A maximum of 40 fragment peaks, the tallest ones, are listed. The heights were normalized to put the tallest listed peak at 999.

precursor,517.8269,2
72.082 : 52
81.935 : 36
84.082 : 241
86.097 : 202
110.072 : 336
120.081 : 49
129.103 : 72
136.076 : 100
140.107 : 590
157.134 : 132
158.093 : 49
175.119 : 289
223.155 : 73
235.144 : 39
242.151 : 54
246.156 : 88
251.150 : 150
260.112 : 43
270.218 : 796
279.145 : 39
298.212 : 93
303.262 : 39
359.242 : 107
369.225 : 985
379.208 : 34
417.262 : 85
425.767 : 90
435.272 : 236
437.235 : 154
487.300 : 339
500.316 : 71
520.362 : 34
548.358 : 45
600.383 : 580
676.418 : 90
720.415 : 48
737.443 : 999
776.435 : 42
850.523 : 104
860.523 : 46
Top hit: K[Propionyl]IHLQIAR
ID confidence: 0.85
Calculated monoisotopic mass: 1033.6396 Da; Backbone bonds with an ion: 7 of 7; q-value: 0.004; Protein: DNA-directed RNA polymerase II subunit GRINL1A, isoforms 4/5 (POLR2M, Q6EEV4); Position in protein: 139-146; Organism: Homo sapiens; Cleavage: one end was not made by the enzyme
Ion assignments: y1 +R = 175.119, y2 +A = 246.156, y3 +I = 359.242, y4 +Q = 487.300, y5 +L = 600.383, y6 +H = 737.443, y6 2+ = 369.225, y7 +I = 850.523, y7 2+ = 425.767, b2 +K[Propionyl]I = 298.212, b3 +H = 435.272, b4 +L = 548.358, b5 +Q = 676.418, y1-NH3 = 158.093, y6-NH3 = 720.415, b3-H2O = 417.262, a1 = 157.134, a2 = 270.218, a4 = 520.362, IH-CO internal = 223.155, LQ internal = 242.151, IH internal = 251.150, HLQ internal = 379.208, immonium L/I = 86.097, immonium H = 110.072

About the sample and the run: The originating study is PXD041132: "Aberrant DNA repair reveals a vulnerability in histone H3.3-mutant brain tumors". Source organism: Homo sapiens. The sample: strain: U2OS; material: cells (histone gel bands from total extract). Proteolysis: trypsin. Setup: Q Exactive HF, HCD.